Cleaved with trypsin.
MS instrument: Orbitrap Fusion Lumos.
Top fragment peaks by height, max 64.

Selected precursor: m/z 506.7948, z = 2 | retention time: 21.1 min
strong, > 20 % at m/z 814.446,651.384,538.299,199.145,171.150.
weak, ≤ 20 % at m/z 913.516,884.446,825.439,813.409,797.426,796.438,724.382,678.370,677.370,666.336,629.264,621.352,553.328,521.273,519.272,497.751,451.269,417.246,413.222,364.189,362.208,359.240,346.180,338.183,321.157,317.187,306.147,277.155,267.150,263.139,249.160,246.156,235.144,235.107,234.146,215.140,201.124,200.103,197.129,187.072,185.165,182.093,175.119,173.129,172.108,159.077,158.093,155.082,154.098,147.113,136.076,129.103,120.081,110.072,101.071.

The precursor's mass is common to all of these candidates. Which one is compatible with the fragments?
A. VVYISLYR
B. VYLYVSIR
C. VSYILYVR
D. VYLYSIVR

Candidate A, VVYISLYR. Match counts for b and y ions: 9 for A, 3 for B, 2 for C and 3 for D.

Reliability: high
Fragment annotation: Imm-Y = 136.08, y1-NH3 = 158.09, a2 = 171.15, int(IS-CO) = 173.13, y1 = 175.12, b2 = 199.15, int(IS) = 201.12, int(VY-CO) = 235.14, int(YI-CO) = 249.16, int(VY) = 263.14, int(YI) = 277.16, y5-H2O^2+ = 317.19, y2-NH3 = 321.16, y2 = 338.18, int(YIS-H2O) = 346.18, b3 = 362.21, int(YIS) = 364.19, y3 = 451.27, y4-NH3 = 521.27, y4 = 538.30, y5 = 651.38, y6-H2O = 796.44, y6-NH3 = 797.43, y6 = 814.45, y7 = 913.52